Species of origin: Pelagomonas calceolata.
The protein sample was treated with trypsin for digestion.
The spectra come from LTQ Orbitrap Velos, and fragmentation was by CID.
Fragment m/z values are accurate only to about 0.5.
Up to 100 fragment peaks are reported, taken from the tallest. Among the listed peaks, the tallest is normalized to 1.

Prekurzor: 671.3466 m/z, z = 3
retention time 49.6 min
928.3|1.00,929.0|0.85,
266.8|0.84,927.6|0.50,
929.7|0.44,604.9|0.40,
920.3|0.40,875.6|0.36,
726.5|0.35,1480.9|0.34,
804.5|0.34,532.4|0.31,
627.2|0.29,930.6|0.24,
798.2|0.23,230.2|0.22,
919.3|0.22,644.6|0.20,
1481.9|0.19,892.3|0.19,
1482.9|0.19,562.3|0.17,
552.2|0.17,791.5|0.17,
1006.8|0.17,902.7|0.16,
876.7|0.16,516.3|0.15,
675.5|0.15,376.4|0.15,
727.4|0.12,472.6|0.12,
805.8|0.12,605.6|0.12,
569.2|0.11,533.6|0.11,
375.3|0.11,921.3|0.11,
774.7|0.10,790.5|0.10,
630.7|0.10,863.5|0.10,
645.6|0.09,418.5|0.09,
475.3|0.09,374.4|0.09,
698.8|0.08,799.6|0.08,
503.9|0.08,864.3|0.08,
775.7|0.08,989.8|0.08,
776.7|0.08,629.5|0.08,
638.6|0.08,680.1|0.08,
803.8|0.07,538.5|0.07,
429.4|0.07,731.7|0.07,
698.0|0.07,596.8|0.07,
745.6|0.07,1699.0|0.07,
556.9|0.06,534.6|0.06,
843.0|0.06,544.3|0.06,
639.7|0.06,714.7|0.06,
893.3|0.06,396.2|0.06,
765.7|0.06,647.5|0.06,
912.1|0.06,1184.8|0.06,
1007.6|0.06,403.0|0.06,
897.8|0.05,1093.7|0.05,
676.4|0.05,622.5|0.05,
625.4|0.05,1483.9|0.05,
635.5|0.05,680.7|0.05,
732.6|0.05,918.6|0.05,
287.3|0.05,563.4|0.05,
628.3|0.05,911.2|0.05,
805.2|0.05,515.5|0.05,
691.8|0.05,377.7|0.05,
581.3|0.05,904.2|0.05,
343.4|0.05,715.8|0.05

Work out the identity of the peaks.
y2²⁺ 266.8
b1 287.3
b2 418.5
b7-H2O²⁺ 429.4
b3 475.3
y7²⁺ or b8²⁺ 503.9
y2-NH3 515.5
y2 532.4
y2 isotope 533.6
b9-H2O²⁺ 538.5
b4-H2O 544.3
b4 562.3
b4 isotope 563.4
y8²⁺ 569.2
y9²⁺ 604.9
y3-H2O 629.5
y3 647.5
b5 675.5
b5 isotope 676.4
y5 791.5
y13²⁺ 798.2
b6 804.5
y14²⁺ 863.5
b7 875.6
b7 isotope 876.7
b14²⁺ or y6 919.3
y7 or b8 1006.8
b9 1093.7
b13 1480.9
b13 isotope 1481.9

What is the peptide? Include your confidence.
[TMT6plex]-GMGSLEAMSQGSDK[TMT6plex]R
Chance of being right: 0.99
Lower-ranked matches: none found

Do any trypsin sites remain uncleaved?
1, after K14.

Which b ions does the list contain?
b1, b2, b3, b4, b5, b6, b7, b9 and b13.

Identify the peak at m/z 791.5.
Peak at m/z 791.5, assigned y5: the last 5 residues (GSDKR), charge 1+.

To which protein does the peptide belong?
Inosine-5'-monophosphate dehydrogenase (PCAL00307_LOCUS10265, A0A7S3ZV33), residues 504 to 518 (shared; other genes: 2).